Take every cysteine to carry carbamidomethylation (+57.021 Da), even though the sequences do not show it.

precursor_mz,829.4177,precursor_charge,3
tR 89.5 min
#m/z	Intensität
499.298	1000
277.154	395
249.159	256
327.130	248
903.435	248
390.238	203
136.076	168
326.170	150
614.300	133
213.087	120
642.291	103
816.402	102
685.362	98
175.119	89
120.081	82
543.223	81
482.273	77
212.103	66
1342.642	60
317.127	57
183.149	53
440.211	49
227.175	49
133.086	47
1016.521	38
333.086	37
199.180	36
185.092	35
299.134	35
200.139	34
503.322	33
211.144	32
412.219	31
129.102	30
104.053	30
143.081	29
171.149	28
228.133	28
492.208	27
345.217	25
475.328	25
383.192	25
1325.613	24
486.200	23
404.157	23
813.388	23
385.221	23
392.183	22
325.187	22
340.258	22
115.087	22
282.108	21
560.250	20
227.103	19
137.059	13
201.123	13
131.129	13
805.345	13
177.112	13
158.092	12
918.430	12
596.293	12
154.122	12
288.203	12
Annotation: 104.053 = immonium M, 136.076 = immonium Y, 158.092 = y(1)-NH3+, 175.119 = y(1)+, 183.149 = internal LP-CO, 185.092 = internal PD-CO, 199.180 = internal IL-CO, 200.139 = internal NL-CO, 201.123 = internal LS, 211.144 = internal LP, 212.103 = internal PN, 213.087 = internal PD, 227.175 = internal IL, 228.133 = internal NL, 249.159 = a(2)+, 277.154 = b(2)+, 288.203 = y(2)+, 317.127 = internal CGV, 325.187 = internal PNI, 326.170 = internal PLD, 327.130 = internal PDN, 333.086 = internal DCG, 340.258 = internal ILL, 385.221 = y(3)-NH3+, 390.238 = b(3)+, 440.211 = internal PDNL, 475.328 = a(4)+, 482.273 = y(4)-NH3+, 486.200 = internal PLDC, 499.298 = y(4)+, 503.322 = b(4)+, 543.223 = internal PLDCG, 642.291 = internal PLDCGV, 685.362 = y(6)+, 816.402 = y(7)+, 903.435 = y(8)+, 1016.521 = y(9)+, 1325.613 = y(12)-NH3+, 1342.642 = y(12)+
Top hit: YILLPLDCGVPDNLSMADPNIR
Match probability: 0.99
Monoisotopic mass: 2485.2345 Da; Mass error: -1.3 ppm; Matched intensity: 85%; Cleavages seen: 11 of 21; From protein: Stimulator of interferon genes protein (STING1, Q86WV6); Residues: 199-220; Precursor neutral mass: 2485.231 Da; Order taken from the database: Y1-I2, P5-V10, P11-N13, A17-D18, P19-N20

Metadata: Species of origin: Homo sapiens. The study characterises protein phosphorylation changes in human primary macrophages infected with influenza A virus (H3N2 Udorn) for 6 hours, compared with uninfected cells. Digested lysates were fractionated by strong cation exchange, and the fractions were phosphopeptide-enriched and analysed by LC-MS/MS. Fragmentation = HCD.